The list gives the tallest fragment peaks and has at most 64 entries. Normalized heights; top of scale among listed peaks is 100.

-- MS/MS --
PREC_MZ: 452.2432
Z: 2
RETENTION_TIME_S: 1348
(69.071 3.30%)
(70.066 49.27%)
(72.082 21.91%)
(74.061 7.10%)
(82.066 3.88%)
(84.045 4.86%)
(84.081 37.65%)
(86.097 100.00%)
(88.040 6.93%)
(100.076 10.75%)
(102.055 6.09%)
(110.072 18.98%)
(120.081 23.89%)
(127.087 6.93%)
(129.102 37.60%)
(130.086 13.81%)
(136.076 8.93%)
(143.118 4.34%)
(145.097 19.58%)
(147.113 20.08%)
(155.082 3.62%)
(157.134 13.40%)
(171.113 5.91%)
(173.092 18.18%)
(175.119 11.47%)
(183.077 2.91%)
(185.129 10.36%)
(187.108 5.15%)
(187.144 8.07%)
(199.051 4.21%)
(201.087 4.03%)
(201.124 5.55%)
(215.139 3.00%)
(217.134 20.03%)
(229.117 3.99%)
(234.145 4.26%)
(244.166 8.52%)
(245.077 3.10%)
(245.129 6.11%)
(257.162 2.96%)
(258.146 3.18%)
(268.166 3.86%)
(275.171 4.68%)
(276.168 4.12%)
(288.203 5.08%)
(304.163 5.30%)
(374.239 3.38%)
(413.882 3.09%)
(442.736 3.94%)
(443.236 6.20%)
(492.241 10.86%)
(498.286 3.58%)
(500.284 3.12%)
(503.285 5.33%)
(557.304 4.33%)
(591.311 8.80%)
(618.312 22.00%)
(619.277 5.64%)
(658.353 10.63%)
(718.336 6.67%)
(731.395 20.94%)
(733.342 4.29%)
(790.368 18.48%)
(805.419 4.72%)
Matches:
1. ATLDEVQK, probability 99%
Modifications: none; Molecular formula: C38H66N10O15; Theoretical neutral mass: 902.4709 Da; Error: +1.0 ppm; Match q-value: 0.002; Precursor neutral mass: 902.472 Da; Order not shown by the fragments: A1-T2
Peak assignments:
72.08  imm(V)
74.06  imm(T)
84.05  imm(E-H2O)
84.08  imm(K-NH3)
86.10  imm(L/I)
88.04  imm(D)
102.06  imm(E)
129.10  y1-H2O
130.09  y1-NH3
145.10  a2
147.11  y1
155.08  b2-H2O
173.09  b2
257.16  y2-H2O
258.15  y2-NH3
268.17  b3-H2O
275.17  y2
374.24  y3
443.24  prec-H2O^2+
503.29  y4
618.31  y5
731.40  y6

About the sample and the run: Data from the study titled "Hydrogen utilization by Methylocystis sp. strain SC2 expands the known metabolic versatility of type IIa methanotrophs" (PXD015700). In terms of species, the sample is from Methylocystis hydrogenophila. The sample: strain: SC2; material: cells. Protein digestion was performed with trypsin. Spectra were acquired on Q Exactive.